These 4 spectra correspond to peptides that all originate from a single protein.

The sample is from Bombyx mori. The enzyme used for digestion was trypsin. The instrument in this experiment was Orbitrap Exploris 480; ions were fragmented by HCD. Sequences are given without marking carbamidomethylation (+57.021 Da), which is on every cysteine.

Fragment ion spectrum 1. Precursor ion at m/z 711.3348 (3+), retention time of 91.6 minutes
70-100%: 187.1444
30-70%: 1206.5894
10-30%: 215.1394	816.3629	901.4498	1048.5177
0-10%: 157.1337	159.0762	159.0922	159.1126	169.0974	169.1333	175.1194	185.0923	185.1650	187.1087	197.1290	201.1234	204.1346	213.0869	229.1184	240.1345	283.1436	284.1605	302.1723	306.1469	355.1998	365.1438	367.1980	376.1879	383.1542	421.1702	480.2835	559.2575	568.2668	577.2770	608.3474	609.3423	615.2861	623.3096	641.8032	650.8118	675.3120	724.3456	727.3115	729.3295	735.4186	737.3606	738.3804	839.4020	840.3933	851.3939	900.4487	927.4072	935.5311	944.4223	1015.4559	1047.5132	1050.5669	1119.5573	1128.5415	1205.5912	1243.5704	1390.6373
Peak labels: 816.36 = y7; 944.42 = y8; 1015.46 = y9; 185.09 = a2; 175.12 = y1; 1243.57 = y11; 213.09 = b2; 383.15 = b4-18; 615.29 = y5; 729.33 = y6; 1128.54 = y10; 1390.64 = y12
Putative peptide: DPTSVELFDLAQSNSEHSR
Match confidence: 99%
Further peaks fit a co-eluting peptide: TISAFYEQLYGK, 2+, precursor 710.36. Ions: 204.13 = y2; 215.14 = b2; 302.17 = b3; 367.20 = y3; 480.28 = y4; 900.45 = y7; 1047.51 = y8; 1205.59 = y10

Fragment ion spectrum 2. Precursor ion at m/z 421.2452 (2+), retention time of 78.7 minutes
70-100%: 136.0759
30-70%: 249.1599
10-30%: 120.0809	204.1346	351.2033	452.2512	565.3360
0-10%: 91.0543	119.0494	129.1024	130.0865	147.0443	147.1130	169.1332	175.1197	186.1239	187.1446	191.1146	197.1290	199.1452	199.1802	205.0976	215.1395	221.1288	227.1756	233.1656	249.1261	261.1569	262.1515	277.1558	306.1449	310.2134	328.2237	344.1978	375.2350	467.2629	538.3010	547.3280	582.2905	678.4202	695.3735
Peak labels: 136.08 = Y immonium; 249.16 = a2; 351.20 = y3; 120.08 = F immonium; 204.13 = y2; 565.34 = y5; 452.25 = y4; 678.42 = y6; 129.10 = y1-18; 277.16 = b2; 147.11 = y1; 186.12 = y2-18; 215.14 = int IT; 221.13 = int TF-28; 130.09 = y1-17; 199.18 = int LI-28; 197.13 = int IT-18; 547.33 = y5-18; 249.13 = int TF; 227.18 = int LI; 695.37 = b6; 328.22 = int LIT; 306.14 = int TFG; 187.14 = int IT-28; 310.21 = int LIT-18; 205.10 = int FG
Putative peptide: YLITFGK
Match confidence: 99%

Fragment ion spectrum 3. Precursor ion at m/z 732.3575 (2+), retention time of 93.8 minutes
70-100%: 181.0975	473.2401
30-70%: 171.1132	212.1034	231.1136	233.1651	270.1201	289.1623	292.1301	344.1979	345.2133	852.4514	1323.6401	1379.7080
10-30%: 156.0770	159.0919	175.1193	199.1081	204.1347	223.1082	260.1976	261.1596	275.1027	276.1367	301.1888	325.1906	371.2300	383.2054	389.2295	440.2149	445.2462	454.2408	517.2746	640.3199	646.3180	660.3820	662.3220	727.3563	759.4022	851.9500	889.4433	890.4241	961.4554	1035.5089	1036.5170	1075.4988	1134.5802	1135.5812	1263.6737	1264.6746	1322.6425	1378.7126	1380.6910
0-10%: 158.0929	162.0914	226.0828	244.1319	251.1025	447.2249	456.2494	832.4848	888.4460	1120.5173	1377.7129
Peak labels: 233.17 = a2; 270.12 = y2; 156.08 = y1; 890.42 = y7; 261.16 = b2; 727.36 = y6; 454.24 = y4; 383.21 = y3; 159.09 = W immonium; 1075.50 = y9; 640.32 = y5; 961.46 = y8
Putative peptide: LFQNAYSWAINH
Match confidence: 99%
Further peaks fit a co-eluting peptide: YQPTPNIDKVFEIEIDGGR, 3+, precursor 731.04. Ions: 175.12 = y1; 289.16 = y3; 292.13 = b2; 517.27 = y5; 646.32 = y6; 759.40 = y7; 888.45 = y8; 1035.51 = y9; 1134.58 = y10; 1377.71 = y12

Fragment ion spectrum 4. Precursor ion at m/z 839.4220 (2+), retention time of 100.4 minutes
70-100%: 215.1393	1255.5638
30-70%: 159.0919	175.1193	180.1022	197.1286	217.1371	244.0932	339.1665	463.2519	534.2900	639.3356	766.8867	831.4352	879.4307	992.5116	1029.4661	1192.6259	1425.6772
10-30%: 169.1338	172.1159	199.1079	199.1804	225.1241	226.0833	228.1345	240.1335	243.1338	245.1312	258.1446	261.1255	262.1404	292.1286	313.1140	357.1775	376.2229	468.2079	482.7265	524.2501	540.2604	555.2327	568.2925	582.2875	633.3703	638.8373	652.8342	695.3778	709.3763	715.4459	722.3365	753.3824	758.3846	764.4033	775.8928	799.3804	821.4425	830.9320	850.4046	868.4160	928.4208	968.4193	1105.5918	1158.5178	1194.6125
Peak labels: 215.14 = a2; 879.43 = y8; 992.51 = y9; 534.29 = y5; 463.25 = y4; 339.17 = b3-18; 1192.63 = y11; 1105.59 = y10; 258.14 = y2-17; 764.40 = y7; 225.12 = b2-18; 652.83 = y12-17(2+); 376.22 = y3; 243.13 = b2; 357.18 = b3; 468.21 = b4-18
Putative peptide: EINESLIDMVASTQK
Match confidence: 99%

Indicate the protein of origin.
Phosphoribosylformylglycinamidine synthase (A0A8R1WNH8).

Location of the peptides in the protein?
YLITFGK (125-131), DPTSVELFDLAQSNSEHSR (220-238), EINESLIDMVASTQK (252-266), LFQNAYSWAINH (1329-1340).

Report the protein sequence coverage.
Of the 1340 residues in the protein, the peptides cover 53, or 4%.